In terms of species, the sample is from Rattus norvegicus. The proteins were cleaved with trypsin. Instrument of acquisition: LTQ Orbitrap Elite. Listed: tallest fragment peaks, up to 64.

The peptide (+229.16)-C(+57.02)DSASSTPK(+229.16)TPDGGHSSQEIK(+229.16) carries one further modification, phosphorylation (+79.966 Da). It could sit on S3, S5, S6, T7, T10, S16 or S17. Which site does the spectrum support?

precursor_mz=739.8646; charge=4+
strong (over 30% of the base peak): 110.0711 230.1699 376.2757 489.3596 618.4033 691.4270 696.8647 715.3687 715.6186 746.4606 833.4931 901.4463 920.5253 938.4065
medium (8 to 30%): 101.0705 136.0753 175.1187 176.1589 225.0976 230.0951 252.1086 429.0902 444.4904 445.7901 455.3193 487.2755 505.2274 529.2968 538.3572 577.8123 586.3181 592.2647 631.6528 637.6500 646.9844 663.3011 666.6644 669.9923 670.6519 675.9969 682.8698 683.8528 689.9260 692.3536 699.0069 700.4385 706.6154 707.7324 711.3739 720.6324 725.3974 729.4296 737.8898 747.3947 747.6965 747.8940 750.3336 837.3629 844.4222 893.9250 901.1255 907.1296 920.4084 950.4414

Assigned site T10: (+229.16)-C(+57.02)DSASSTPK(+229.16)T(+79.97)PDGGHSSQEIK(+229.16). With the modification on T10 there is a fit to b9(2+) at 696.8647 and b7 at 938.4065; with it on T7 there is not. Putting the modification on T10 matches b9(2+) at 696.8647, b6 at 837.3629 and b7 at 938.4065; putting it on S6 does not. Looking at b9(2+) at 696.8647, b6 at 837.3629 and b7 at 938.4065, the match is with T10, not with S5.

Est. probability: 0.95
Peak annotations: 376.2757 y1; 489.3596 y2; 618.4033 y3; 746.4606 y4; 833.4931 y5; 920.5253 y6; 529.2968 y7(2+); 586.3181 y9(2+); 692.3536 y11(2+); 505.2274 b2; 592.2647 b3; 663.3011 b4; 750.3336 b5; 837.3629 b6; 938.4065 b7; 696.8647 b9(2+); 950.4414 b14(2+); 729.4296 y4-17; 683.8528 y11-17(2+); 920.4084 b7-18; 844.4222 b12-98(2+); 901.4463 b14-98(2+); 715.3687 precursor-98(4+); 225.0976 int. HS; 252.1086 int. GGH; 455.3193 int. PK(+229.16); 101.0705 imm Q; 110.0711 imm H; 230.1699 cleaved tag; 715.6186 precursor-98(4+) isotope